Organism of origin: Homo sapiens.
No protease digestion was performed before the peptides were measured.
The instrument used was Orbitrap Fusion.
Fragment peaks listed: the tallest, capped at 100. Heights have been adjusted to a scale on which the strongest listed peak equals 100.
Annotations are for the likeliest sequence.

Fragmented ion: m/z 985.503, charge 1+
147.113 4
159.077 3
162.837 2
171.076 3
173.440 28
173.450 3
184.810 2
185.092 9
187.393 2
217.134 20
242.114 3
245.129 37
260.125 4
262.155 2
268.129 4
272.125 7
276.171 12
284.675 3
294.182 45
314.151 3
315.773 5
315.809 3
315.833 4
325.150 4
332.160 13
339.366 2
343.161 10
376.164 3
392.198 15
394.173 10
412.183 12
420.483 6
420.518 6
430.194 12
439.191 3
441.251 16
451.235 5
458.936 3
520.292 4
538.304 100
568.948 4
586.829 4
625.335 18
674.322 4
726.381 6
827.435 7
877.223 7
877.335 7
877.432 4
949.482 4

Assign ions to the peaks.
147.113: y1
159.077: b2
185.092: int. SP
217.134: int. PF-CO
245.129: int. PF
260.125: b3
276.171: y2-H2O
294.182: y2
314.151: int. SPF-H2O
332.160: int. SPF
343.161: b4-H2O
392.198: int. PFF
430.194: b5-H2O
441.251: y3
520.292: y4-H2O
538.304: y4
625.335: y5
674.322: b7-H2O
726.381: y6
827.435: y7

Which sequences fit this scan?
1. SATTSPFFK, 0.99

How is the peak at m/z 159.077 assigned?
The ion b2 accounts for m/z 159.077: the first 2 residues (SA), charge 1+.